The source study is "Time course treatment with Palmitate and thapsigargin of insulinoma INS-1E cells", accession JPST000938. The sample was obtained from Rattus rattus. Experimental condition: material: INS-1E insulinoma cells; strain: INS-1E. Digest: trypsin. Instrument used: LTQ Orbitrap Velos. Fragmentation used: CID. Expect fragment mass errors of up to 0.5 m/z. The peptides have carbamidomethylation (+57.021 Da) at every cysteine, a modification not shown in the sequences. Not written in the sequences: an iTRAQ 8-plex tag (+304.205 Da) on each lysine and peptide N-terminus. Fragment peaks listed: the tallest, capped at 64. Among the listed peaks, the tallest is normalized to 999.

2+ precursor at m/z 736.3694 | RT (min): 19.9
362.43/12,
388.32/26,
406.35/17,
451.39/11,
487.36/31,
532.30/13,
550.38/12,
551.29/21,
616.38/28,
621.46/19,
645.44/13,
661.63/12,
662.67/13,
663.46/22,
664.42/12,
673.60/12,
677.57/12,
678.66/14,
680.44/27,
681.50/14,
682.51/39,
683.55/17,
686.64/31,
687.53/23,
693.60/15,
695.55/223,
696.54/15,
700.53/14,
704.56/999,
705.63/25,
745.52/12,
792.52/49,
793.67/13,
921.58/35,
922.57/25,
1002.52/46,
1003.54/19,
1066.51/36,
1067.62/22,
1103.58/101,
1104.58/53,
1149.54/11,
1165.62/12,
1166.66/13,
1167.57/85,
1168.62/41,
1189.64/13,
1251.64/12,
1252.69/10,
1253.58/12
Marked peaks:
y4+: 551.29
y5+ +E: 680.44
y9+: 1066.51
b4+: 663.46
b5+ +E: 792.52
b6+ +E: 921.58
b4+ isotope: 664.42
y5+ isotope: 681.50
b5+ isotope: 793.67
y9+ isotope: 1067.62
Best candidate: TGSLEEM[Oxidation]TQR
Certainty: strong
Could also be: n/a
Mods: oxidation on M7; Elemental formula: C52[13C]7H102N17[15N]O23S; Calculated monoisotopic mass: 1470.7291 Da; Precursor mass error: -3.3 ppm; Matched intensity: 11%; From protein: Microtubule-actin cross-linking factor 1 (Macf1, D3ZHV2); Order taken from the database: G2-L4, M7-R10